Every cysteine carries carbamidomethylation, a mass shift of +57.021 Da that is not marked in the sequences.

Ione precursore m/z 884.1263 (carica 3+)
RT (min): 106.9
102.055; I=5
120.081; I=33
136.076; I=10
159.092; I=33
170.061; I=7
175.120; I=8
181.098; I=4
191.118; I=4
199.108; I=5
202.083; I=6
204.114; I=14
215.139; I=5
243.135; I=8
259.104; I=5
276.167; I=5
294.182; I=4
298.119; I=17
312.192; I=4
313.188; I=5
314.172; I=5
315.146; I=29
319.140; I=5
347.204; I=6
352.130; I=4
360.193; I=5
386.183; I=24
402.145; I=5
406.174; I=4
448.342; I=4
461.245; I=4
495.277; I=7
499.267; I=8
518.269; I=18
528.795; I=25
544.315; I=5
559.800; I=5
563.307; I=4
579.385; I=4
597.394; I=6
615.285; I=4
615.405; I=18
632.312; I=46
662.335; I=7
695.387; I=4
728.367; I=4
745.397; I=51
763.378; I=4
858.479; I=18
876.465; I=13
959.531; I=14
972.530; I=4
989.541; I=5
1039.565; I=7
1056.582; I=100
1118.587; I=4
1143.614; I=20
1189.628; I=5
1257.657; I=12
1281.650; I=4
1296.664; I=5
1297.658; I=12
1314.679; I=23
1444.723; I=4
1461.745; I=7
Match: WQALYTLLEAFGNSPTIINGNATR (99%)
Modifications: none; Calculated monoisotopic mass: 2649.3551 Da; Error: +0.7 ppm; Share of listed intensity explained: 87%; Cleavages seen: 22 of 23; Observed mass: 2649.357 Da; Order not shown by the fragments: W1-Q2
Peak assignments:
102.055; I=5 = imm(E)
120.081; I=33 = imm(F)
136.076; I=10 = imm(Y)
159.092; I=33 = imm(W)
170.061; I=7 = ?
175.120; I=8 = y1
181.098; I=4 = internal PT-H2O
191.118; I=4 = ?
199.108; I=5 = internal PT
202.083; I=6 = internal NS
204.114; I=14 = ?
215.139; I=5 = internal TL
243.135; I=8 = internal LE
259.104; I=5 = internal GNS
276.167; I=5 = y2
294.182; I=4 = internal PTI-H2O
298.119; I=17 = b2-NH3
312.192; I=4 = internal PTI
313.188; I=5 = internal QAL
314.172; I=5 = internal LEA
315.146; I=29 = b2
319.140; I=5 = internal FGN
347.204; I=6 = y3
352.130; I=4 = ?
360.193; I=5 = ?
386.183; I=24 = b3
402.145; I=5 = ?
406.174; I=4 = internal FGNS
448.342; I=4 = ?
461.245; I=4 = y4
495.277; I=7 = ?
499.267; I=8 = b4
518.269; I=18 = y5
528.795; I=25 = y10++
544.315; I=5 = ?
559.800; I=5 = ?
563.307; I=4 = y11-H2O++
579.385; I=4 = ?
597.394; I=6 = ?
615.285; I=4 = y6-NH3
615.405; I=18 = ?
632.312; I=46 = y6
662.335; I=7 = b5
695.387; I=4 = ?
728.367; I=4 = y7-NH3
745.397; I=51 = y7
763.378; I=4 = b6
858.479; I=18 = y8
876.465; I=13 = b7
959.531; I=14 = y9
972.530; I=4 = b8-NH3
989.541; I=5 = b8
1039.565; I=7 = ?
1056.582; I=100 = y10
1118.587; I=4 = b9
1143.614; I=20 = y11
1189.628; I=5 = b10
1257.657; I=12 = y12
1281.650; I=4 = ?
1296.664; I=5 = y13-H2O
1297.658; I=12 = y13-NH3
1314.679; I=23 = y13
1444.723; I=4 = y14-NH3
1461.745; I=7 = y14

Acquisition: Organism: Homo sapiens. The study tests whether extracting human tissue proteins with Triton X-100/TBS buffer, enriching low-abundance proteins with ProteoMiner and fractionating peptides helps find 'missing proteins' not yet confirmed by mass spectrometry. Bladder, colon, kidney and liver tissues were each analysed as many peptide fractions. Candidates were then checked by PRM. Sample details: material: kidney tissue; method: LC-MS/MS, Q Exactive HF. Proteolytic enzyme: trypsin. The method of fragmentation was HCD.